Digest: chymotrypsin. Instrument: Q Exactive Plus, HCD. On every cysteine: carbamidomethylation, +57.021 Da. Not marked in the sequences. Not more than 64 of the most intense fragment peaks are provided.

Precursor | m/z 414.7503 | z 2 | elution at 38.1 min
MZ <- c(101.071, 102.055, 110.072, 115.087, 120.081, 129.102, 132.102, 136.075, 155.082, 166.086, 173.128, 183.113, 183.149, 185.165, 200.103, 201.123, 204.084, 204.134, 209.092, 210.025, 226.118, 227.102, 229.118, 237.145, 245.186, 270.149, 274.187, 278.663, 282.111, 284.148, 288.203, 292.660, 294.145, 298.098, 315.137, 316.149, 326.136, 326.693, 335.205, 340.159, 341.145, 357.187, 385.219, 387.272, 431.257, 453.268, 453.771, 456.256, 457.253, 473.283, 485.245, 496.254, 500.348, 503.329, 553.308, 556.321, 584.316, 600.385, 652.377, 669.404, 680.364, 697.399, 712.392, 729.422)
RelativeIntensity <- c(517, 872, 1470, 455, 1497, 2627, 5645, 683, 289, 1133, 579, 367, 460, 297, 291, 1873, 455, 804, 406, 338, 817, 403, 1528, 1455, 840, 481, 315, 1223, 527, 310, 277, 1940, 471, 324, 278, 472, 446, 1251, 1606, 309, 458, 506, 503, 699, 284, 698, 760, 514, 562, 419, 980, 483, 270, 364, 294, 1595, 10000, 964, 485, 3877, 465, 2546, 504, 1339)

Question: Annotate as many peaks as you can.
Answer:
132.102	y1
245.186	y2
600.385	y5
729.422	y6
229.118	b2
385.219	b3
456.256	b4
584.316	b5
292.660	b5(2+)
697.399	b6
712.392	y6-NH3
284.148	b5-NH3(2+)
201.123	a2
556.321	a5
669.404	a6
200.103	int(AQ)
357.187	int(ERA)
485.245	int(ERAQ)
101.071	Imm-Q
102.055	Imm-E

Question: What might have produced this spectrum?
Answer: VERAQIL
How sure: 0.99

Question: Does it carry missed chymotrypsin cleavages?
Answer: No missed cleavages.

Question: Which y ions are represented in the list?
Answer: y1, y2, y5 and y6.

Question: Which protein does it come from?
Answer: Threonine synthase-like 1 (THNSL1, Q8IYQ7), residues 289 to 295.